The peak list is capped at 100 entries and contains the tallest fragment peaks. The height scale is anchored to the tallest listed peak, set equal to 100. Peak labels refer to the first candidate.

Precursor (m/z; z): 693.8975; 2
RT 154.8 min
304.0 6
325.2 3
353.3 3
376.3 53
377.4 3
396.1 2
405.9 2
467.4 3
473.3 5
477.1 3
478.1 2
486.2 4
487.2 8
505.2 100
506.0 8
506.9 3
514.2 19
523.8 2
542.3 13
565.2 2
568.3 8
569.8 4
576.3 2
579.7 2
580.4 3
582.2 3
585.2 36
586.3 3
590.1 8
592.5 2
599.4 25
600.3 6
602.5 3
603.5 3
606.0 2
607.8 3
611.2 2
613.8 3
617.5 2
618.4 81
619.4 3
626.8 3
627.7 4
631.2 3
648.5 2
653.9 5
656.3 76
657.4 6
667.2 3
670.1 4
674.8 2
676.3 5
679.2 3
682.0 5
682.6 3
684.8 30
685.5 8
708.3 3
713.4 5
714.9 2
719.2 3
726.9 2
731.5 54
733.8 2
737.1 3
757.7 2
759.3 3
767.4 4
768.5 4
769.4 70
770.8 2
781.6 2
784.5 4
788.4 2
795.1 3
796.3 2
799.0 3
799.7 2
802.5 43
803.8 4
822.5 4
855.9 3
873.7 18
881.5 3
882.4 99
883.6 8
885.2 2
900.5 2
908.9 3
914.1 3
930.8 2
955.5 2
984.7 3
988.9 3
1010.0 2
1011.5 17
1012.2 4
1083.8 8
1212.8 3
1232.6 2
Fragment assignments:
  376.3 y1 +K(tmt)
  505.2 y2 +E
  618.4 y3 +I
  731.5 y4 +L
  802.5 y5 +A
  873.7 y6 +A
  1083.8 y8 +PI
  542.3 y8(2+)
  599.4 y9(2+) +N
  304.0 b2 +(ac)-M(ox)N
  514.2 b4 +PI
  585.2 b5 +A
  656.3 b6 +A
  769.4 b7 +L
  882.4 b8 +I
  1011.5 b9 +E
  487.2 y2-18
  784.5 y5-18
  568.3 b5-17
  486.2 a4
  684.8 precursor-18(2+)
  377.4 y1 13C
  586.3 b5 13C
  619.4 y3 13C
  657.4 b6 13C
  883.6 b8 13C
Plausible peptides:
1. (ac)-M(ox)NPIAALIEK(tmt) (prob. 99%)
Monoisotopic mass: 1385.7791 Da; Precursor mass error: +1.0 ppm; Intensity explained: 77%; Bonds covered: 8 of 9; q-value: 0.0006; Source protein: RNA-binding protein 34 (PAPYR_7736, A0ABQ8UFL6); Species: Paratrimastix pyriformis; Measured neutral mass: 1385.780 Da

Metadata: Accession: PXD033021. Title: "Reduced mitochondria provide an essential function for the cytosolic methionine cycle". Sample from Paratrimastix pyriformis. Conditions of this sample: material: cells; tmt channels: differential centrifugation subcellular fractions (LOPIT). Protease: trypsin. Fragment spectra were generated by CID and measured on Orbitrap Fusion. Fragment tolerance: 0.5 m/z.